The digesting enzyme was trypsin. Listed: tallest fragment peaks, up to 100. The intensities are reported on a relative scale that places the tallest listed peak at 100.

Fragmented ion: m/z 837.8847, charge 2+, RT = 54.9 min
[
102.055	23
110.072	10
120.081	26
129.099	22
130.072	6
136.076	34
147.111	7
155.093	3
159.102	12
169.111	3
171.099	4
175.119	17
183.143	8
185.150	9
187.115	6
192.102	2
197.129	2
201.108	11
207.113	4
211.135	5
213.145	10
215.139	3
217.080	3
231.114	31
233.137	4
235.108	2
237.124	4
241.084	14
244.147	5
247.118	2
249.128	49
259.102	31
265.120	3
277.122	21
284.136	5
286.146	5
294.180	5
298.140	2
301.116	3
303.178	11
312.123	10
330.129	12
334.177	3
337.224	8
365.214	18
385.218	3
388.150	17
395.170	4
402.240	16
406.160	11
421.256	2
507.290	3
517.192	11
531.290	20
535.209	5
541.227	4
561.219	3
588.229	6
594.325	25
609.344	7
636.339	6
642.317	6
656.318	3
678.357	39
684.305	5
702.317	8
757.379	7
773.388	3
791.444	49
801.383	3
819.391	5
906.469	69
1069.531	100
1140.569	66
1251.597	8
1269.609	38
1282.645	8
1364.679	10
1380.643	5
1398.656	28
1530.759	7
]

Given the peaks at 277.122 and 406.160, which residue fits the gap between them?
With a residue mass of 129.043, glutamate (E) matches the gap of 129.038.

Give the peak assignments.
102.055 = a1 | 120.081 = imm. F | 136.076 = imm. Y | 175.119 = y1 | 207.113 = AY-CO internal | 235.108 = AY internal | 277.122 = b2 | 303.178 = y2 | 330.129 = EEA internal | 385.218 = y3-NH3 | 388.150 = b3-H2O | 402.240 = y3 | 406.160 = b3 | 517.192 = b4-H2O | 531.290 = y4 | 535.209 = b4 | 588.229 = b5-H2O | 678.357 = y5 | 791.444 = y6 | 906.469 = y7 | 1069.531 = y8 | 1140.569 = y9 | 1251.597 = y10-H2O | 1269.609 = y10 | 1380.643 = y11-H2O | 1398.656 = y11

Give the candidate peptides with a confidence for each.
EFEEAYDLFEVQR
Probability correct: 99%

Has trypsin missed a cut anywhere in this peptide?
Zero missed sites.

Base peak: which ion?
Identity of m/z 1069.531: y8 - the last 8 residues (YDLFEVQR), charge 1+.

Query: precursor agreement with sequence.
The calculated m/z equals 837.8859; accordingly, the error equals -1.5 ppm.